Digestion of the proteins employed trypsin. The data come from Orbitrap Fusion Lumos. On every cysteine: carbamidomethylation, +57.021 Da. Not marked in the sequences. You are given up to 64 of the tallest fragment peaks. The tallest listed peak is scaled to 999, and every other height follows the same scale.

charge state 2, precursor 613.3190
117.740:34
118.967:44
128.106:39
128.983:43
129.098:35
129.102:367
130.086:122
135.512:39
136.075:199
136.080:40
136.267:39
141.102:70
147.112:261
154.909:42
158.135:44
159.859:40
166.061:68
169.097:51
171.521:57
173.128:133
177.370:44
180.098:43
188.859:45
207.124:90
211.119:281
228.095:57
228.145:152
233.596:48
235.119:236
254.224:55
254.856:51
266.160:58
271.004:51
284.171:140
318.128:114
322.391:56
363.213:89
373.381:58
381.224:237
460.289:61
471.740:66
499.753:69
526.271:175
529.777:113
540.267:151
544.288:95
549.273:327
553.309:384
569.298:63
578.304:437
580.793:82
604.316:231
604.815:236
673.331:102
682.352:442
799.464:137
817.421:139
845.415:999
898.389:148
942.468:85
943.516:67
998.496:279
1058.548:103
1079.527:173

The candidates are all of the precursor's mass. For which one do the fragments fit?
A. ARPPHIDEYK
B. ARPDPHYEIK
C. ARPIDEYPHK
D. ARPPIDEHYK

C

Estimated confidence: near certain, 99%
Fragment ions: 845.415 -> b(7) | 682.352 -> b(6) | 553.309 -> b(5) | 129.102 -> y(1)-H2O | 211.119 -> b(2)-NH3 | 998.496 -> y(8) | 147.112 -> y(1) | 381.224 -> y(3) | 235.119 -> int(PH) | 604.815 -> precursor-H2O++ iso1 | 604.316 -> precursor-H2O++ | 136.075 -> immonium Y | 1079.527 -> b(9) | 228.145 -> b(2) | 540.267 -> b(9)++ | 284.171 -> y(2) | 817.421 -> a(7) | 130.086 -> y(1)-NH3 | 673.331 -> y(5) | 544.288 -> y(4) | 207.124 -> int(PH-CO) | 363.213 -> y(3)-H2O | 942.468 -> b(8) | 499.753 -> y(8)++ | 471.740 -> b(8)++ | 266.160 -> y(2)-H2O